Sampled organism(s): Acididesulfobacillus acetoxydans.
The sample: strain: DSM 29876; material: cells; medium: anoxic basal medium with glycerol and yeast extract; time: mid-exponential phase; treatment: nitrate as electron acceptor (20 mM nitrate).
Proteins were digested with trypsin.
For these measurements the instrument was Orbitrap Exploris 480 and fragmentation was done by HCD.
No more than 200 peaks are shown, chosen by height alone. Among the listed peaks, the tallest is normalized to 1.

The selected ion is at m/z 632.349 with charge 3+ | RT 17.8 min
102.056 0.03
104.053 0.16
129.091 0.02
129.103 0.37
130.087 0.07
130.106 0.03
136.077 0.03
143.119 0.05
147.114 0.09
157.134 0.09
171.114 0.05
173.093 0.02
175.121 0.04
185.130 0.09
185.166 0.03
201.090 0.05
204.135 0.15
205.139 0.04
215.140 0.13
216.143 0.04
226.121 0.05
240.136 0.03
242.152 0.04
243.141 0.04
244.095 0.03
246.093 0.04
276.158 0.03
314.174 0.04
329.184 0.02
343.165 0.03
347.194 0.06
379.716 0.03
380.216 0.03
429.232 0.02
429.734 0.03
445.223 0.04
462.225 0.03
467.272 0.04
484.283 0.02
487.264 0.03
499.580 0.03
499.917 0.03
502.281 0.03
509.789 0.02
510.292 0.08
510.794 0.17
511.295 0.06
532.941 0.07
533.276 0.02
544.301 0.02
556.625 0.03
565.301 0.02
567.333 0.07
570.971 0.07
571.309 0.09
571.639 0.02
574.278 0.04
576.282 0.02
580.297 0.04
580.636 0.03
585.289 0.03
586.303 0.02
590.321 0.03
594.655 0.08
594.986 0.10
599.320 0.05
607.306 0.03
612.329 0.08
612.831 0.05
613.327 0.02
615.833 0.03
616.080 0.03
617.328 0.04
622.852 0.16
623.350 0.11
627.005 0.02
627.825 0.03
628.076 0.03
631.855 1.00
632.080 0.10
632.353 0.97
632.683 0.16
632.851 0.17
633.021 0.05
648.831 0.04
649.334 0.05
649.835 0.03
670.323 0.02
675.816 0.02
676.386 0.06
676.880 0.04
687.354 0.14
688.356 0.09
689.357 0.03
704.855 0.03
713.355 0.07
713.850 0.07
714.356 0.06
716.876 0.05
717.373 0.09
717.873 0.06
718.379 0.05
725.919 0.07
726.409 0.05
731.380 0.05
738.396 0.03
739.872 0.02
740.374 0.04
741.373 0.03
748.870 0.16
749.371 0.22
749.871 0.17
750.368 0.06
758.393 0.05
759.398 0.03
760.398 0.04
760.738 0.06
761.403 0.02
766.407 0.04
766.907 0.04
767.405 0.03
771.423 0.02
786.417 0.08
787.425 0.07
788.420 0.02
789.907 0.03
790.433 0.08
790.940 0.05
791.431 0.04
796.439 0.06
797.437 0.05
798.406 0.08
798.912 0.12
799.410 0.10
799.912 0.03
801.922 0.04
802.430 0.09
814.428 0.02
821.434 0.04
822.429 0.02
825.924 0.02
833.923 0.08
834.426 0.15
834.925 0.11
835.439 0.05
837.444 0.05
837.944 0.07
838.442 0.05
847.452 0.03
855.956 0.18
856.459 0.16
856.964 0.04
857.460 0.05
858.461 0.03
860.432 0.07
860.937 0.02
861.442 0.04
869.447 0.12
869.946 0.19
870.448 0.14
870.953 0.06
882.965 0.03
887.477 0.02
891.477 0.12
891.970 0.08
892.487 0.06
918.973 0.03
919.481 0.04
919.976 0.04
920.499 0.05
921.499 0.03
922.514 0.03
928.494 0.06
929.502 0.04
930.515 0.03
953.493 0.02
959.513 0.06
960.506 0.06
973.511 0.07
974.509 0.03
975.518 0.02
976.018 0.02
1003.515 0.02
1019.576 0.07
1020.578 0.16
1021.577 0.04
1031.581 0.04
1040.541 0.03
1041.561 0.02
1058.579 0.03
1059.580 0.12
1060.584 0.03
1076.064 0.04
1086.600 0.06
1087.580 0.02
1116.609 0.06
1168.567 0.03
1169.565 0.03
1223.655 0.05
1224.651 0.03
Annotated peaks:
175.121,y1
617.328,y5
731.380,y6
860.432,y7
973.511,y8
487.264,y8²⁺
1086.600,y9
1223.655,y10
612.329,y10²⁺
676.386,y11²⁺
725.919,y12²⁺
790.433,y13²⁺
855.956,y14²⁺
570.971,y14³⁺
891.477,y15²⁺
594.655,y15³⁺
185.130,b2
445.223,b4
922.514,b8
796.439,b14²⁺
243.141,y4-H2O²⁺
599.320,y5-H2O
847.452,y14-NH3²⁺
882.965,y15-NH3²⁺
509.789,b9-NH3²⁺
157.134,a2
329.184,int. KAE
102.056,imm(E)
104.053,imm(M)
571.309,y14³⁺ 13C
571.639,y14³⁺ 13C2
594.986,y15³⁺ 13C
612.831,y10²⁺ 13C
613.327,y10²⁺ 13C2
790.940,y13²⁺ 13C
856.459,y14²⁺ 13C
856.964,y14²⁺ 13C2
857.460,y14²⁺ 13C3
861.442,y7 13C
974.509,y8 13C
975.518,y8 13C2
1224.651,y10 13C
Best candidate: LAMEVKHILENNKAER
Estimated confidence: confident
Modified residues: none | Molecular formula: C81H139N25O25S | Calculated mass: 1894.0095 Da | Intensity explained: 19% | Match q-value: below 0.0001 | Protein: Sporulation transcriptional regulator SpoIIID (DEACI_0347, A0A8S0X326) | Precursor neutral mass: 1894.025 Da | Order not fixed by the main ion series: N12-A14